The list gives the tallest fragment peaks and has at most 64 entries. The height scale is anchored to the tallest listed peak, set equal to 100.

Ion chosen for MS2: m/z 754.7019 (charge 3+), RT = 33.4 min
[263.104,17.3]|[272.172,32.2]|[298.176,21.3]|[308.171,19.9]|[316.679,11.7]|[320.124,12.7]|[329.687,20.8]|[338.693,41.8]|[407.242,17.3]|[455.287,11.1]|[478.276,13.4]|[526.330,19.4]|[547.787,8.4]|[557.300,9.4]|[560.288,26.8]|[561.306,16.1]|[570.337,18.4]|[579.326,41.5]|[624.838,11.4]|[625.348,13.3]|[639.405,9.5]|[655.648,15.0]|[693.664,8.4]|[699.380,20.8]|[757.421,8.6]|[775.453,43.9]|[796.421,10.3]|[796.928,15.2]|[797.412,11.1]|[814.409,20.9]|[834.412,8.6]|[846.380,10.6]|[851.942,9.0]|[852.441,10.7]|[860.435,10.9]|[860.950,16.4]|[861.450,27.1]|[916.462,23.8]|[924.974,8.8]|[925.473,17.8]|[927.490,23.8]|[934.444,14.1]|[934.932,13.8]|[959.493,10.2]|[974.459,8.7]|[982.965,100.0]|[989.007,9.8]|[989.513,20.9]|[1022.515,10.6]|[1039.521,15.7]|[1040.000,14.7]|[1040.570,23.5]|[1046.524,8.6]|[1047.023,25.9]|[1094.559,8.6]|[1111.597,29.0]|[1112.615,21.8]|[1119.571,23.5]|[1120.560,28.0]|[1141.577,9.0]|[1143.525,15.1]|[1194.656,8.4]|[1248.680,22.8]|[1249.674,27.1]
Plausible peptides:
1) SPLPSEVNPEAPSGLDQLFDK with a sodium ion in place of a proton (+21.982 Da) (unlocalised)	low
Ion assignments:
  1022.515 y9
  1119.571 y10
  560.288 y10(2+)
  934.444 y17(2+)
  982.965 y18(2+)
  655.648 y18(3+)
  298.176 b3
  1143.525 b11
  974.459 y18-17(2+)
  320.124 int. PE[Cation:Na]A

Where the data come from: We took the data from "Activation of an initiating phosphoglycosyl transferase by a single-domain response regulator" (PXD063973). Species of origin: Myxococcus xanthus DK 1622. The digest was prepared with trypsin. MS/MS on Orbitrap Exploris 480, fragmentation by HCD.